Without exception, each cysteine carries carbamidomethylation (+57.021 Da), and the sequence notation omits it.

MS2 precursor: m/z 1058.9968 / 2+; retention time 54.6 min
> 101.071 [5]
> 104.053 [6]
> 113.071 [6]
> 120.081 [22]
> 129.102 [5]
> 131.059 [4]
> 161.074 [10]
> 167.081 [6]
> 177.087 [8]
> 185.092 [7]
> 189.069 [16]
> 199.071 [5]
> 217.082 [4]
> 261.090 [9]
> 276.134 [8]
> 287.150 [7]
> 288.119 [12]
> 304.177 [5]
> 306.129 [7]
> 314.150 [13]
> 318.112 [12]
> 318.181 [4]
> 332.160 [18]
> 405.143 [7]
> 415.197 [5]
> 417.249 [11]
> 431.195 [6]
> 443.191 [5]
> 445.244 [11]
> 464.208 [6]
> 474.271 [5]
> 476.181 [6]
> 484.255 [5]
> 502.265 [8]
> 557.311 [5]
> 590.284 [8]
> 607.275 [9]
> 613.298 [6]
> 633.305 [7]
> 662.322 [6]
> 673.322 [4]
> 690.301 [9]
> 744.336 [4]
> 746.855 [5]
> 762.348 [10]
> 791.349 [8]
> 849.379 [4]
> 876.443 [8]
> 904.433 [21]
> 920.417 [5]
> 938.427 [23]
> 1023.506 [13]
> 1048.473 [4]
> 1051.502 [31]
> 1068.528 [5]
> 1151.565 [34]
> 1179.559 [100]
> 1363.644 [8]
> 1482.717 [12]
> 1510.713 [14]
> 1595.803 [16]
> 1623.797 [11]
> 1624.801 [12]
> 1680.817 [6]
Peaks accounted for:
177.087 y2 +SA
306.129 y3 +E
607.275 y6 +IGM
938.427 y9 +PSF
304.177 b2 +FR
464.208 b3 +C
690.301 b5 +PE
791.349 b6 +T
904.433 b7 +L
1051.502 b8 +F
1179.559 b9 +Q
590.284 b9^2
1363.644 b11 +PS
1510.713 b12 +F
1623.797 b13 +I
1680.817 b14 +G
288.119 y3-H2O
476.181 y5-H2O
920.417 y9-H2O
1048.473 y10-H2O
287.150 b2-NH3
673.322 b11-H2O^2
746.855 b12-H2O^2
876.443 a7
1023.506 a8
1151.565 a9
1482.717 a12
1595.803 a13
161.074 int. GM-CO
167.081 int. PS-H2O
185.092 int. PS
189.069 int. GM
199.071 int. ES-H2O
217.082 int. ES
261.090 int. ME
276.134 int. FQ
314.150 int. PSF-H2O
318.112 int. GME
318.181 int. FIG
332.160 int. PSF
405.143 int. GMES
431.195 int. IGME
445.244 int. PSFI
502.265 int. PSFIG
633.305 int. PSFIGM
101.071 imm(Q)
104.053 imm(M)
120.081 imm(F)
1624.801 b13 13C
Interpretation: FRCPETLFQPSFIGMESA (confident)
Elemental formula: C95H141N23O28S2 | Mass error: +1.5 ppm | Intensity explained: 87% | Cleavages seen: 13 of 17 | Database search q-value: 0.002 | Stretches of unproven order: F1-R2, P4-E5, P10-S11, S17-A18

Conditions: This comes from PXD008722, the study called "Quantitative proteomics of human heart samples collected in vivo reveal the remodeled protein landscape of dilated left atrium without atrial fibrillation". In terms of species, the sample is from Homo sapiens. Conditions of this sample: material: right atrium biopsy; clinical group: mitral valve regurgitation; fraction: 5. The protein sample was treated with trypsin for digestion. Instrument: Q Exactive; fragmentation: HCD.